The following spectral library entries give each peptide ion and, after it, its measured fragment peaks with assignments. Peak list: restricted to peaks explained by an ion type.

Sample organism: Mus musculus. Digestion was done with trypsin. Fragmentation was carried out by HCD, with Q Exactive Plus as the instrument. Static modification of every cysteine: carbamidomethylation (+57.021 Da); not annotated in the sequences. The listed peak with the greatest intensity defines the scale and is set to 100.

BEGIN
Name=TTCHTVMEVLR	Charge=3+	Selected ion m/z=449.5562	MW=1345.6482
MZ|Rel. Int.|Annotation
102.0554|23|imm(E)
104.0533|38|imm(M)
110.0716|53|imm(H)
133.0429|5|imm(C(cam))
158.0923|7|y1-NH3
173.1285|10|int(TV-CO)
175.1069|21|a2
175.1188|70|y1
183.1126|6|int(TV-H2O)
185.0916|8|b2-H2O
201.1236|12|int(TV)
203.1024|15|b2
233.0949|6|int(ME-CO)
239.1130|7|int(HT)
261.0896|11|int(ME)
270.1024|10|int(CH-CO)
271.1731|16|y2-NH3
288.2027|33|y2
298.0966|40|int(CH)
360.1581|6|int(VME)
381.1334|7|int(TCH-H2O)
387.2714|52|y3
399.1436|17|int(TCH)
472.1990|6|a4
482.1798|9|b4-H2O
483.7635|14|y8-H2O++
492.7650|8|y8++
498.3025|10|y4-H2O
500.1930|12|b4
516.3140|76|y4
564.2744|6|y9-NH3++
583.2279|14|b5-H2O
601.2401|14|b5
647.3536|100|y5
682.2952|12|b6-H2O
700.3048|10|b6
746.4221|35|y6
829.4523|15|y7-H2O
847.4685|60|y7
984.5262|15|y8
END
Match confidence: 99%